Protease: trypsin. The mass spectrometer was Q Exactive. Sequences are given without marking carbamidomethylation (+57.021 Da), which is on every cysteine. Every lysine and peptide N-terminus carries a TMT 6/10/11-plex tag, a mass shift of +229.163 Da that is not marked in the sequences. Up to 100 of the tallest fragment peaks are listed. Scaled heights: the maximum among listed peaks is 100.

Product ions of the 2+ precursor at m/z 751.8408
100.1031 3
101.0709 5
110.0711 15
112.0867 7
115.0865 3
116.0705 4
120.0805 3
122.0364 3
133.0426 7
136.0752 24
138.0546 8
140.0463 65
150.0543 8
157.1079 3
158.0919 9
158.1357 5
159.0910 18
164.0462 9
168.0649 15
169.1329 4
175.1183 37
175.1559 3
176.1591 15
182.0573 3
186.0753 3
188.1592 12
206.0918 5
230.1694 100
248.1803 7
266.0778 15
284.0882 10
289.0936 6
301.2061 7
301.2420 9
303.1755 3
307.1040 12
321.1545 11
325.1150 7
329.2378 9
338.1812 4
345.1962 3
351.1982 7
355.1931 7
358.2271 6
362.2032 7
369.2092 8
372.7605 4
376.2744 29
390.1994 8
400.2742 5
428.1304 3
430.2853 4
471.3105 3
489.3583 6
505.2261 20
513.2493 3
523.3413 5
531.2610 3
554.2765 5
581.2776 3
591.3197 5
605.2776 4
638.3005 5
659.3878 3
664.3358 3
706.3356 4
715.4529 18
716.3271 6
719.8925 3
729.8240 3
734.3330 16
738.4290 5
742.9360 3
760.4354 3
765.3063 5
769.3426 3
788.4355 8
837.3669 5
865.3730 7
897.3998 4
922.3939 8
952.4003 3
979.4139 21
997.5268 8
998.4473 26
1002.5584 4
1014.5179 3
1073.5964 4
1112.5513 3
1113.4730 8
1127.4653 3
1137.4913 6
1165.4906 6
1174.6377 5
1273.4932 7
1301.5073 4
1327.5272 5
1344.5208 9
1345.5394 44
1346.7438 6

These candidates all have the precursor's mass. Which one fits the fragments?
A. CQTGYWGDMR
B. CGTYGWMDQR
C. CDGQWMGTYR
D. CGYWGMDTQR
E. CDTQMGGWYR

E, that is, CDTQMGGWYR. Matched b and y fragment ions: 3 for A, 4 for B, 7 for C, 4 for D and 15 for E.

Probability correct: 99%
Ion assignments: {"175.1183": "y1 +R", "338.1812": "y2 +Y", "581.2776": "y4 +GW", "638.3005": "y5 +G", "769.3426": "y6 +M", "897.3998": "y7 +Q", "998.4473": "y8 +T", "1113.4730": "y9 +D", "390.1994": "b1 +C", "505.2261": "b2 +D", "734.3330": "b4 +TQ", "865.3730": "b5 +M", "922.3939": "b6 +G", "979.4139": "b7 +G", "1165.4906": "b8 +W", "157.1079": "y1-H2O", "158.0919": "y1-NH3", "321.1545": "y2-NH3", "716.3271": "b4-H2O", "362.2032": "a1", "706.3356": "a4", "1137.4913": "a8", "101.0709": "imm. Q", "112.0867": "imm. R-NH3", "133.0426": "imm. C(cam)", "136.0752": "imm. Y", "159.0910": "imm. W", "230.1694": "intact tag"}